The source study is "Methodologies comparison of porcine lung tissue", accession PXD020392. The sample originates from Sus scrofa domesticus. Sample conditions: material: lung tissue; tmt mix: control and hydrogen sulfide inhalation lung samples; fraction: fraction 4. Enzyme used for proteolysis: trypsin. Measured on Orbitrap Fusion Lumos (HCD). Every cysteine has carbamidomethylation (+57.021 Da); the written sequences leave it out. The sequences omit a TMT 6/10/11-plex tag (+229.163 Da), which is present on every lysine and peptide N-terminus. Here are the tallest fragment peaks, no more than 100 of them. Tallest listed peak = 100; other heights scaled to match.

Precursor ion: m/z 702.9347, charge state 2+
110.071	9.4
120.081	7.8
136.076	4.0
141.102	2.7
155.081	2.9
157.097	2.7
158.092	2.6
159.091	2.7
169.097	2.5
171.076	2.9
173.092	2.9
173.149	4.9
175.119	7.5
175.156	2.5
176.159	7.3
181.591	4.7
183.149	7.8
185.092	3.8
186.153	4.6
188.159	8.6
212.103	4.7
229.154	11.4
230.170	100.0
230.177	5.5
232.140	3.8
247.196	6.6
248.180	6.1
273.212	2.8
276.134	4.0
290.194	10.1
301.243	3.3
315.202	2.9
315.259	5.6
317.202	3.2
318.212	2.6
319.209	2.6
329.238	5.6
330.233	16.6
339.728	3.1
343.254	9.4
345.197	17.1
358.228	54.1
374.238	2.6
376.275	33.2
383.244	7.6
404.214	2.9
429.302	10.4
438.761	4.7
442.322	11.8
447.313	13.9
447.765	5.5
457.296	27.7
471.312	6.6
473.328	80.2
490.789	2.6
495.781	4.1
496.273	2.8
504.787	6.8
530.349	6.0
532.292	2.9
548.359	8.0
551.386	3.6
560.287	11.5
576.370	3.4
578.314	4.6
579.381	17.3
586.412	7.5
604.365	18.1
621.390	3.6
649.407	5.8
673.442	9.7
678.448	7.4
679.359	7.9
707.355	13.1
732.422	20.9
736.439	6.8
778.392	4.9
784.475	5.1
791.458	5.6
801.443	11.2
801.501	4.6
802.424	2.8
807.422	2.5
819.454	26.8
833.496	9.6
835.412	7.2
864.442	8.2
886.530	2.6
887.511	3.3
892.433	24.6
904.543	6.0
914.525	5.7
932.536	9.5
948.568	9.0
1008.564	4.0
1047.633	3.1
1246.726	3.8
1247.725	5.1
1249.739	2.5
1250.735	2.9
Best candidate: QVFQSLPK (firm, 99%)
PTMs: only the fixed ones; Formula: C60[13C]8H111N13[15N]2O16; Calculated monoisotopic mass: 1403.8542 Da; Matched intensity: 52%; Bonds covered: 7 of 7; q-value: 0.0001; Measured neutral mass: 1403.855 Da; Order not fixed by the main ion series: none
Explained peaks:
| m/z | ion |
|---|---|
| 120.081 | immonium F |
| 230.170 | whole tag |
| 330.233 | a1 |
| 358.228 | b1 |
| 376.275 | y1 |
| 429.302 | a2 |
| 457.296 | b2 |
| 473.328 | y2 |
| 576.370 | a3 |
| 586.412 | y3 |
| 604.365 | b3 |
| 673.442 | y4 |
| 732.422 | b4 |
| 784.475 | y5-NH3 |
| 791.458 | a5 |
| 801.443 | b5-H2O |
| 801.501 | y5 |
| 802.424 | b5-NH3 |
| 819.454 | b5 |
| 904.543 | a6 |
| 914.525 | b6-H2O |
| 932.536 | b6 |
| 948.568 | y6 |
| 1047.633 | y7 |